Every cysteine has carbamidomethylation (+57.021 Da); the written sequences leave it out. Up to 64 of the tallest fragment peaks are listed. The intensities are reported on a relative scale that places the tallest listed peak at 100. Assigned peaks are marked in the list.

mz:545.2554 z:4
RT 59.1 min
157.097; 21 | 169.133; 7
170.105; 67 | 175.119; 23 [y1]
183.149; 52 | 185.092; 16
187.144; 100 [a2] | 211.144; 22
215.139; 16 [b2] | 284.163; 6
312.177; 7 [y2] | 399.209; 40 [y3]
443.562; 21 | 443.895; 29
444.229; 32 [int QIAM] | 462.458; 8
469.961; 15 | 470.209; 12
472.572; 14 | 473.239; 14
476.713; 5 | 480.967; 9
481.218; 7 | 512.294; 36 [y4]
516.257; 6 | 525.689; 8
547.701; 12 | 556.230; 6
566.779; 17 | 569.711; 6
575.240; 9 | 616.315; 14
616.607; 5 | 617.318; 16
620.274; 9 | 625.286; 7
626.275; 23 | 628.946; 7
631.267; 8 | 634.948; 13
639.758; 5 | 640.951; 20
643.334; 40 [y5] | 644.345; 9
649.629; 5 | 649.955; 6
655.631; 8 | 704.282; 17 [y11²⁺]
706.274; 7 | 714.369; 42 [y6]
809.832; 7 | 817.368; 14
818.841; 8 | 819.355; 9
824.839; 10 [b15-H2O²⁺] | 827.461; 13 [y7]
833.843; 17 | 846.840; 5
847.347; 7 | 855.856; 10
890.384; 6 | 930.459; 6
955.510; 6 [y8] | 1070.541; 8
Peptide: TLPLTGSTFHDQIAMLSHR, carrying an iron(III) ion in place of three protons (+52.911 Da) at an undetermined site (good, 90%)
Organism: Homo sapiens | Observed mass: 2176.992 Da

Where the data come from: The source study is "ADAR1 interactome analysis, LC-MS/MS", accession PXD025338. Sample from Homo sapiens. Sample conditions: strain: HEK-293T; material: cells. The proteins were cleaved with trypsin. Spectra were acquired by HCD fragmentation; the instrument was Q Exactive.